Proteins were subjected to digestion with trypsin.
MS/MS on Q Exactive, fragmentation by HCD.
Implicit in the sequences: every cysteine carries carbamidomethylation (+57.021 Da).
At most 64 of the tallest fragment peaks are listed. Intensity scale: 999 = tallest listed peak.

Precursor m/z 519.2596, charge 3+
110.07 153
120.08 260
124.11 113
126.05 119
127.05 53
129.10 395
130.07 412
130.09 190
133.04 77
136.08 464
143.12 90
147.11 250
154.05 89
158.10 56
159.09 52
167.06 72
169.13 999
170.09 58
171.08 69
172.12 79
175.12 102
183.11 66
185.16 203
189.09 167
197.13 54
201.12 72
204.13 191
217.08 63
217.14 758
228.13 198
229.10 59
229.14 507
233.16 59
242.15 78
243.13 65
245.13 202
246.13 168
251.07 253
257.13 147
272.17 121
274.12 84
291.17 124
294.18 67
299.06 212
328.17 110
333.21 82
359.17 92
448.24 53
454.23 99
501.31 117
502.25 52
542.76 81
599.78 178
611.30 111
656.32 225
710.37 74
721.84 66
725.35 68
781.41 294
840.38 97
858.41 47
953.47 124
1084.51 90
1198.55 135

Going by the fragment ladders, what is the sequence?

Precursor m/z 519.2596, charge 3+, neutral mass 1554.757 Da.

From a start of water plus a proton (19.018), the y ions read from the C-terminal end:
y1 147.11: +128.09 = K
y2 204.13: +57.02 = G
y3 291.17: +87.04 = S
y4 454.23: +163.06 = Y
y6 725.35: +271.12 = a mass that would fit D + R
y7 840.38: +115.03 = D
y8 953.47: +113.09 = L/I
y9 1084.51: +131.04 = M
y10 1198.55: +114.04 = N
Last y -> MH+ (whole peptide): 357.21 = an open gap

These steps get as far as {357.21}NMLD{271.12}YSGK, leaving the gaps open. L = Leu or Ile.

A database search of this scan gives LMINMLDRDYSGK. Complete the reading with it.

LMI weighs 357.209, for the gap of 357.21.
RD weighs 271.128, for the gap of 271.12.
Whole peptide: calculated 1554.753 Da, measured 1554.757.

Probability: 0.99
Peaks accounted for:
* 147.11 = y1
* 204.13 = y2
* 291.17 = y3
* 454.23 = y4
* 725.35 = y6
* 840.38 = y7
* 953.47 = y8
* 1084.51 = y9
* 542.76 = y9++
* 1198.55 = y10
* 599.78 = y10++
* 656.32 = y11++
* 721.84 = y12++
* 245.13 = b2
* 129.10 = y1-H2O
* 130.09 = y1-NH3
* 217.14 = a2
* 359.17 = MIN internal
* 136.08 = imm. Y